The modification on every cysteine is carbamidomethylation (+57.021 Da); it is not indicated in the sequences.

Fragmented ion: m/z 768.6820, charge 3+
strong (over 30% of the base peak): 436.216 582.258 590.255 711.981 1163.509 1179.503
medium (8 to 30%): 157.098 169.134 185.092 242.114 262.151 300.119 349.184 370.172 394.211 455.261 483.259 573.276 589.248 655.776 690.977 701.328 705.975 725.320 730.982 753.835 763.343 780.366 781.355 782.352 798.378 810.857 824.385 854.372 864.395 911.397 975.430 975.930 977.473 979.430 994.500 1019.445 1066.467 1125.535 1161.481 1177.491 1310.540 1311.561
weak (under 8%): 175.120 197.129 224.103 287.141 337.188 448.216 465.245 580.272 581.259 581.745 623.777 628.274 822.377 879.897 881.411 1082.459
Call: LGPSGANSGGPVM[+15.9949]PSDYQHSSSR
Confidence: firm, 99%
Competing matches: none found
Formula: C94H146N30O36S
Precursor error: +0.2 ppm
From protein: Cyclin-dependent kinase 19 (CDK19, Q9BWU1)
Species: Homo sapiens
Precursor neutral mass: 2303.024 Da
Fragment assignments: 157.098 is internal PS-CO; 169.134 is internal PV-CO; 175.120 is y_1; 185.092 is internal PS; 197.129 is internal PV; 224.103 is internal GPS-H2O; 242.114 is internal GPS; 262.151 is y_2; 287.141 is y_5++; 300.119 is internal PSD; 337.188 is b_4-H2O; 349.184 is y_3; 394.211 is b_5-H2O; 436.216 is y_4; 455.261 is a_6; 465.245 is b_6-H2O; 483.259 is b_6; 573.276 is y_5; 580.272 is b_7-NH3; 582.258 is y_10++; 623.777 is y_11-CH4SO++; 655.776 is y_11++; 701.328 is y_6; 711.981 is y_21+++; 753.835 is y_13++; 780.366 is b_10-H2O; 781.355 is b_10-NH3; 782.352 is y_14++; 798.378 is b_10; 810.857 is y_15++; 822.377 is y_16-CH4SO++; 854.372 is y_16++; 864.395 is y_7; 911.397 is y_17++; 975.430 is y_19++; 975.930 is y_19++ M+1; 977.473 is b_12-NH3; 979.430 is y_8; 994.500 is b_12; 1066.467 is y_9; 1163.509 is y_10; 1310.540 is y_11

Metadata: Material from Homo sapiens was analysed. Digestion: trypsin. Peptide fragmentation: HCD.